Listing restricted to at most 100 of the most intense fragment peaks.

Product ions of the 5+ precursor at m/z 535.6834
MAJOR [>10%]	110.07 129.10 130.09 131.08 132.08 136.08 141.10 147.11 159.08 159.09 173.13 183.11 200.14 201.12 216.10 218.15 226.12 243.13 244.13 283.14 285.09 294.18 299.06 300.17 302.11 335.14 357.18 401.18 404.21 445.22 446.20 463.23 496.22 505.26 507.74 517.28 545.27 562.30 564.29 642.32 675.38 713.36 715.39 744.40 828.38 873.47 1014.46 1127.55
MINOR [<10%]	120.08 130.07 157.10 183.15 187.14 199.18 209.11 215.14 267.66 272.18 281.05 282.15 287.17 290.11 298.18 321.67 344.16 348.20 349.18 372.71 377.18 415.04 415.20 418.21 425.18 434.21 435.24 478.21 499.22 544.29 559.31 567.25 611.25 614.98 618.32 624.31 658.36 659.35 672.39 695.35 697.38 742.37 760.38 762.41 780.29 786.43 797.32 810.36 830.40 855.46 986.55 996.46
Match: KGNYVLSAGVDKTTIIWDAHTGEAK - almost certain, 99%
Modified residues: none
Chemical formula: C119H188N32O38
Calculated mass: 2673.3762 Da
Intensity explained: 70%
Cleavages seen: 14 of 24
Protein's organism: Homo sapiens
Fragment matches:
562.30  b5
129.10  y1-H2O
463.23  b4
218.15  y2
159.09  imm(W)
446.20  b4-NH3
828.38  y8
545.27  b5-NH3
713.36  y7
1014.46  y9
505.26  y5
675.38  b6
131.08  internal SA-CO
147.11  y1
642.32  y6
130.09  y1-NH3
110.07  imm(H)
136.08  imm(Y)
244.13  y5-H2O++
335.14  internal GNY
404.21  y4
159.08  internal SA
201.12  y2-NH3
300.17  b3
357.18  y7++
744.40  b7-H2O
200.14  y2-H2O
507.74  y9++
1127.55  y10
445.22  b4-H2O
283.14  b3-NH3
302.11  internal WD
216.10  internal SAG
187.14  internal TI-CO
425.18  internal DAHT
415.20  internal IWD
762.41  b7
499.22  y9-NH3++
435.24  a4
282.15  b3-H2O
624.31  y6-H2O
658.36  b6-NH3
215.14  internal TI
157.10  internal GV
996.46  y9-H2O
695.35  y7-H2O
434.21  internal GNYV
377.18  internal NYV
372.71  b7-H2O++
544.29  b5-H2O
321.67  y6++

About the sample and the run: The sample originates from Homo sapiens. For digestion, trypsin was used. Spectra were acquired by HCD fragmentation.